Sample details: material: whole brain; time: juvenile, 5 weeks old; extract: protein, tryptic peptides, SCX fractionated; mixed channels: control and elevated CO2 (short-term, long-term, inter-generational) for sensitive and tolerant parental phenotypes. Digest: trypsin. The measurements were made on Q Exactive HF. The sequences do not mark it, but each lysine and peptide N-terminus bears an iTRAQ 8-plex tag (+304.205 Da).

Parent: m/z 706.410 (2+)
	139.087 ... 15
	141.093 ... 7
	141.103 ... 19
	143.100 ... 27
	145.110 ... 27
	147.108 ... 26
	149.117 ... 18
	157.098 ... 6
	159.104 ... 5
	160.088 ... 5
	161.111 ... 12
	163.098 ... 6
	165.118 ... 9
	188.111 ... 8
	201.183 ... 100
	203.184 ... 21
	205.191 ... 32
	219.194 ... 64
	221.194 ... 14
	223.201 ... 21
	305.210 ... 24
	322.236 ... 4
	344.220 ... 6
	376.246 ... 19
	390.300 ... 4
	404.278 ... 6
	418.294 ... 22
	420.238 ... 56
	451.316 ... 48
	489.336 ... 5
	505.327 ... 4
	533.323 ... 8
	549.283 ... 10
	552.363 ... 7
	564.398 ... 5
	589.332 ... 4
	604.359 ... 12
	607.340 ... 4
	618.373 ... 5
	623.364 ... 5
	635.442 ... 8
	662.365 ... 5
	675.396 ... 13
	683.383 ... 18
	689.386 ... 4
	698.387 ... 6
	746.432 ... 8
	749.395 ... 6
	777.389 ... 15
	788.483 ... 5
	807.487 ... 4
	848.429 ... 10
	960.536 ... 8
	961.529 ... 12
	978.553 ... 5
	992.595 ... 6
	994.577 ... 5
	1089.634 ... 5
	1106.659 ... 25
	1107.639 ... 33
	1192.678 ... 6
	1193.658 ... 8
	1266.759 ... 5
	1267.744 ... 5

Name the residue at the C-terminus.
Lysine, K.

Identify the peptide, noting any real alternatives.
DELDALK (prob. 0.90)

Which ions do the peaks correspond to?
451.316,y1
564.398,y2
635.442,y3
992.595,y6
420.238,b1
549.283,b2
662.365,b3
777.389,b4
848.429,b5
961.529,b6
749.395,a4
305.210,cleaved tag
Another precursor seems to contribute: DLAALGDK (2+), giving b2 533.323, b3 604.359, y3 623.364, b4 675.396, b5 788.483, y5 807.487